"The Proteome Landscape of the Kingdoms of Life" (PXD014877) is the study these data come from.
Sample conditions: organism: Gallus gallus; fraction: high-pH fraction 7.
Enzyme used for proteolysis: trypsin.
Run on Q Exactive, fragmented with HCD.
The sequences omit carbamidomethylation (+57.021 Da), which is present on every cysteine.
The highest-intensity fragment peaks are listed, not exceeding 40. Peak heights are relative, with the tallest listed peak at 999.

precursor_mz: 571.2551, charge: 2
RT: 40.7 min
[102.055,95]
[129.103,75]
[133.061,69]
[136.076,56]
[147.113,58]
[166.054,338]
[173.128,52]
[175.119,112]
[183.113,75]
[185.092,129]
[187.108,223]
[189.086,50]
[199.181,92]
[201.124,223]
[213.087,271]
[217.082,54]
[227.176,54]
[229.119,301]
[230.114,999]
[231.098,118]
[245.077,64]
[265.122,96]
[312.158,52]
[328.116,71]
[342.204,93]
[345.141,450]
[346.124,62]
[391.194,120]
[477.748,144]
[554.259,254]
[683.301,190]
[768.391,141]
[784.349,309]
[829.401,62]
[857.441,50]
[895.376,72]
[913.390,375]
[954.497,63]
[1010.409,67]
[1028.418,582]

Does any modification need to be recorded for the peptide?
No modification to report.

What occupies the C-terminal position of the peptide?
Arginine, symbol R.

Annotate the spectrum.
y1 +R 175.119 | y3 +SE 391.194 | y4 +Y 554.259 | y5 +E 683.301 | y6 +T 784.349 | y7 +E 913.390 | y8 +D 1028.418 | b2 +ID 229.119 | y7-H2O 895.376 | y8-H2O 1010.409 | a2 201.124 | int DET-H2O 328.116 | int DET 346.124 | imm E 102.055 | imm Y 136.076

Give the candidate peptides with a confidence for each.
- IDETEYSER | 99%

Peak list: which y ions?
y1, y3, y4, y5, y6, y7 and y8.

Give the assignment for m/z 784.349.
m/z: 784.349 | Ion: y6 | Description: the last 6 residues (TEYSER), charge 1+